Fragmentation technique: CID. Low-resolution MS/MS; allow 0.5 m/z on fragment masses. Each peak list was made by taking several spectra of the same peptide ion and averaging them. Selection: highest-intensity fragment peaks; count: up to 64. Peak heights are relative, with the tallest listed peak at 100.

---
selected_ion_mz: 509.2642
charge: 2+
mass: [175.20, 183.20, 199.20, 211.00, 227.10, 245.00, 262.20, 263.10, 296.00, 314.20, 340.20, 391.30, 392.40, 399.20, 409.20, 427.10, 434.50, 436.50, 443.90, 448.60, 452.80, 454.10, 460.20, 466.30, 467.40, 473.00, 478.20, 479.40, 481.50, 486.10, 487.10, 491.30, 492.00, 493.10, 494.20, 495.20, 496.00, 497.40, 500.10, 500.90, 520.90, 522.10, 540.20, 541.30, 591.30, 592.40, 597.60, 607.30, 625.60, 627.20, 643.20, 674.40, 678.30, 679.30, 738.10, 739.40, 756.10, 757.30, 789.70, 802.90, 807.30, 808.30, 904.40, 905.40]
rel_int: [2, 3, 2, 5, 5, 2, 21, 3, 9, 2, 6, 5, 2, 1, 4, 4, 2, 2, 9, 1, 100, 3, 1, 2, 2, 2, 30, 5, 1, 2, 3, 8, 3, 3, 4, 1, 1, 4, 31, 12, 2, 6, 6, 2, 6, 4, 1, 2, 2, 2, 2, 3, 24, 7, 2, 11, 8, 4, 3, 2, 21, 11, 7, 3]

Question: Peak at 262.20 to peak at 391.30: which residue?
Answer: Gap of 129.10 observed, consistent with residue mass 129.04 for glutamate (E).

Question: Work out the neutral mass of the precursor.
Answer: Subtract 1.00728 from the m/z and multiply the result by 2: 1016.514 Da.

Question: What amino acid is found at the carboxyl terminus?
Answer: Residue: arginine (R).

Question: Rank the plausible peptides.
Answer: LPESISESR [0.99]

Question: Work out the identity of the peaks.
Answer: 452.80 y8++; 500.10 precursor-H2O++; 478.20 y4+; 678.30 y6+; 807.30 y7+; 262.20 y2+; 808.30 y7+ M+1; 296.00 y5++; 443.90 y8-H2O++; 679.30 y6+ M+1; 904.40 y8+; 540.20 b5+; 340.20 b3+; 591.30 y5+; 391.30 y3+; 479.40 y4+ M+1; 211.00 b2+; 427.10 b4+; 409.20 b4-H2O+; 905.40 y8+ M+1; 183.20 a2+; 175.20 y1+; 627.20 b6+; 392.40 y3+ M+1; 541.30 b5+ M+1

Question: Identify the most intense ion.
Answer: m/z 452.80: y8++, the last 8 residues (PESISESR), charge 2+.

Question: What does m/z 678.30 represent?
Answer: For m/z 678.30, the assignment is y6+: the last 6 residues (SISESR), charge 1+.

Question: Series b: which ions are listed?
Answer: b2, b3, b4, b5 and b6.

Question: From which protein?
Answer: Uncharacterized protein C57A7.07c (SPAC57A7.07c, P87138), residues 15 to 23.